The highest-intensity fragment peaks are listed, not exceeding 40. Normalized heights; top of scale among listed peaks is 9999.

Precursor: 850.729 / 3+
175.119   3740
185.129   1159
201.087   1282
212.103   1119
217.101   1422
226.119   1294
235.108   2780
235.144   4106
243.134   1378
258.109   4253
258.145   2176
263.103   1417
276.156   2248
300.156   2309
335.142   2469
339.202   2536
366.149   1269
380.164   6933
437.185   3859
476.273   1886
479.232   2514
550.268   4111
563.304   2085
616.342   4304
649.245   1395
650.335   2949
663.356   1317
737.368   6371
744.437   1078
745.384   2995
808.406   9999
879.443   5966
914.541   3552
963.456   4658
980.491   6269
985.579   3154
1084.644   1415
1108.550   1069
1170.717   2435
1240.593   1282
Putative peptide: LCYVALDFEQEMQTAASSSSLEK
Match confidence: 99%
PTMs: none | Backbone bonds with an ion: 14 of 22 | Precursor neutral mass: 2549.165 Da | Order taken from the database: L1-C2, D7-M12, S20-L21, E22-K23
Identified fragments: 808.406 y8; 380.164 b3; 737.368 y7; 980.491 y10; 879.443 y9; 963.456 y10-17; 258.109 int(EQ); 550.268 b5; 437.185 int(CYVA); 650.335 y6; 235.108 int(DF-28); 479.232 b4; 300.156 int(ALD); 276.156 y2; 258.145 y2-18; 563.304 y5; 476.273 y4; 217.101 b2; 263.103 int(DF); 243.134 int(LE); 663.356 b6; 366.149 int(CYV); 185.129 int(AL); 1108.550 y11

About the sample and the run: The digest was prepared with trypsin. These spectra were measured on Q Exactive.